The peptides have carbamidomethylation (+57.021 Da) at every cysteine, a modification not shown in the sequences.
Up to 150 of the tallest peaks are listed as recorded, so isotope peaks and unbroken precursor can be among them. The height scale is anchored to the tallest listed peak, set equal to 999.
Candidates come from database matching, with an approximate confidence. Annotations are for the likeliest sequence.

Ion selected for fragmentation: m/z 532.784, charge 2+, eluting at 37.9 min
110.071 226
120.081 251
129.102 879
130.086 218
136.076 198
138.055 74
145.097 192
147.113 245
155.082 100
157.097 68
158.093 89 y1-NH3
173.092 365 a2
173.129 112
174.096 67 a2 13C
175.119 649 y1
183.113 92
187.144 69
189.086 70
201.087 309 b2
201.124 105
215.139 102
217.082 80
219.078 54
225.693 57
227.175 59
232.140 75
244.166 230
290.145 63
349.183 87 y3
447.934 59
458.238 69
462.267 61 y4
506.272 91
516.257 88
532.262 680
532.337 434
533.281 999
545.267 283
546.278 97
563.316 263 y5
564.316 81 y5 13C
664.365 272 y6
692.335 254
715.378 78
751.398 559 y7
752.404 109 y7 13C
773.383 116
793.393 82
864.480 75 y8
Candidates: {"EALSTTISSR": 0.99}
Mods: none
Formula: C43H77N13O18
Theoretical neutral mass: 1063.5510 Da
Organism: Solanum lycopersicum
Observed mass: 1063.553 Da

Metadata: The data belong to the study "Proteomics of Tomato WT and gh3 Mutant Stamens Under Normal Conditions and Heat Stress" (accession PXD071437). Taxonomy: Solanum lycopersicum. Sample conditions: strain: Micro-Tom; material: stamens from 10 mm floral buds. The peptides result from digestion with trypsin. The instrument in this experiment was Q Exactive.